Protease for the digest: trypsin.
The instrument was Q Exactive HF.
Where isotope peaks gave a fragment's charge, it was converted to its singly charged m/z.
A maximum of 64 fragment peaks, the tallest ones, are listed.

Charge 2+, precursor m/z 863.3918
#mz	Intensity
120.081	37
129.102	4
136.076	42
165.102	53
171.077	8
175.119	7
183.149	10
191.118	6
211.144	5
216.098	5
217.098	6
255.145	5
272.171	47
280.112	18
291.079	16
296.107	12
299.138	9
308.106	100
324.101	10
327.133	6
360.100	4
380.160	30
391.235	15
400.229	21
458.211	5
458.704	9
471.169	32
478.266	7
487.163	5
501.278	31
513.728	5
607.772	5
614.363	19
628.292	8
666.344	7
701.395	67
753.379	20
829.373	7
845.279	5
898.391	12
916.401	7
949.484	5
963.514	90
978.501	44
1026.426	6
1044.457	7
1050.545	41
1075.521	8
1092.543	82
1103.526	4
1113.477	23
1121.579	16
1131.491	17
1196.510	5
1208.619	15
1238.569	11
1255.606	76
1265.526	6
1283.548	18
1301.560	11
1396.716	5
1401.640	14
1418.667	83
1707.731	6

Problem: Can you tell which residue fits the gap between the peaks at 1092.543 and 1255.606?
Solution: The step is 163.063; tyrosine (Y) has residue mass 163.063 and matches it.

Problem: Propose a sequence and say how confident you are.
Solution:
1) FC[Carbamidomethyl]YYNNYSLTQPR - 99%

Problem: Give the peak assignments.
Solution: imm(F) (120.081); imm(Y) (136.076); y1 (175.119); y2-NH3 (255.145); y2 (272.171); a2 (280.112); int. C[Carbamidomethyl]Y-CO (296.107); int. YY-CO (299.138); b2 (308.106); int. C[Carbamidomethyl]Y (324.101); int. YY (327.133); y3 (400.229); b3 (471.169); int. C[Carbamidomethyl]YY (487.163); y4 (501.278); y5 (614.363); y6 (701.395); y8 (978.501); y9-NH3 (1075.521); y9 (1092.543); y10-NH3 (1238.569); y10 (1255.606); y11-NH3 (1401.640); y11 (1418.667)